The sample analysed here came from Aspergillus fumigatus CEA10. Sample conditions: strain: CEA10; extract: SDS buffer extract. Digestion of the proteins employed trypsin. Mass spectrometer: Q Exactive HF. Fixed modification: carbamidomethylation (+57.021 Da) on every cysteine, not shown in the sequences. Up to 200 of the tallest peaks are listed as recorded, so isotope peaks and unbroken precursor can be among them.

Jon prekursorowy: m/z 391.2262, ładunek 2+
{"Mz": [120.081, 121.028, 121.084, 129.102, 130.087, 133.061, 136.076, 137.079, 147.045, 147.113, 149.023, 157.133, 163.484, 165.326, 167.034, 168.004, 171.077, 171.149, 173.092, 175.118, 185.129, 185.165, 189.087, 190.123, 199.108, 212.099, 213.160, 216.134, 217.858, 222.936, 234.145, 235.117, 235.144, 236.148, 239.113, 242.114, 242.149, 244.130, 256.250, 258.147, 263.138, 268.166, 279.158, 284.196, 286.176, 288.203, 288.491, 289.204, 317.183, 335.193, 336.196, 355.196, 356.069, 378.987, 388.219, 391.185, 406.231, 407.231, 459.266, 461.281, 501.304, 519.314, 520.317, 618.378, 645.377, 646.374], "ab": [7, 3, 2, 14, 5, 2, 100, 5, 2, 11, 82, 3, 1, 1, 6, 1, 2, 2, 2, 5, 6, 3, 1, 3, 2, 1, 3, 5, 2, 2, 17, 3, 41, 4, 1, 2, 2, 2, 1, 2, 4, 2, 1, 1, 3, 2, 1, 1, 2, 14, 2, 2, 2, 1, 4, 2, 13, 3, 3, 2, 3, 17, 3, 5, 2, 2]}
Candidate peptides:
1. YVIATSK [0.99]
Modified residues: none; Error: -0.4 ppm; Explained intensity: 66%; Cleavages seen: 6 of 6; Species: Aspergillus fumigatus; Stretches of unproven order: none
What each peak is:
mz,ion
136.076,Y immonium
235.144,a2
519.314,y5
234.145,y2
335.193,y3
129.102,y1-H2O
406.231,y4
147.113,y1
185.129,internal IA
137.079,Y immonium isotope
130.087,y1-NH3
618.378,y6
216.134,y2-H2O
263.138,b2
388.219,y4-H2O
236.148,a2 isotope
157.133,internal IA-CO
520.317,y5 isotope
185.165,internal VI-CO
407.231,y4 isotope
213.160,internal VI
501.304,y5-H2O
286.176,internal IAT
317.183,y3-H2O
173.092,internal AT
268.166,internal IAT-H2O
336.196,y3 isotope
171.077,internal TS-H2O
284.196,internal VIA
189.087,internal TS